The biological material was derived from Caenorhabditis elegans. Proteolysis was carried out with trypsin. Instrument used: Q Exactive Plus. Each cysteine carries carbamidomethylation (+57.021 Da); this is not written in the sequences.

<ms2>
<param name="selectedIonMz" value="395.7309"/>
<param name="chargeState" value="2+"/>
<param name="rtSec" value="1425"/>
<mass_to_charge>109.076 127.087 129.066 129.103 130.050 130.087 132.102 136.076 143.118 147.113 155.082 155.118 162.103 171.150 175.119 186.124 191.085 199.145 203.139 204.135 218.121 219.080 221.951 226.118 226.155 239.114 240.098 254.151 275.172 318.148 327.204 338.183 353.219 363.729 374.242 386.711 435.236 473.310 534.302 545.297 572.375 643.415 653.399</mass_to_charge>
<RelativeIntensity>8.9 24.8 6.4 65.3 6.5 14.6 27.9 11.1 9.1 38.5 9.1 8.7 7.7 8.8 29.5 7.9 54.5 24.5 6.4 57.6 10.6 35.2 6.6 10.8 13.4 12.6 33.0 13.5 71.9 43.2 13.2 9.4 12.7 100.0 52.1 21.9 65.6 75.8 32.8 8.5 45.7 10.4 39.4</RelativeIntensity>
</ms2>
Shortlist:
1) M[Oxidation]AVVVAGK, 0.99
Formula: C34H63N9O10S
Bond coverage: 7 of 7
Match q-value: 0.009
Source protein: Mitotic checkpoint serine/threonine-protein kinase bub-1 (bub-1, Q21776)
Residues: 895-902
Precursor neutral mass: 789.447 Da
Termini: one end was not made by the enzyme
Order not fixed by the main ion series: none
Peak assignments: int AG = 129.07, y1-H2O = 129.10, y1-NH3 = 130.09, y1 = 147.11, b2-CH4SO = 155.08, int VV-CO = 171.15, y2-H2O = 186.12, a2 = 191.09, int VV = 199.15, y2 = 204.14, b2 = 219.08, b3-CH4SO = 254.15, y3 = 275.17, b3 = 318.15, int VVAG = 327.20, b4-CH4SO = 353.22, parent-CH4SO++ = 363.73, y4 = 374.24, y5 = 473.31, y6 = 572.38, y7 = 643.42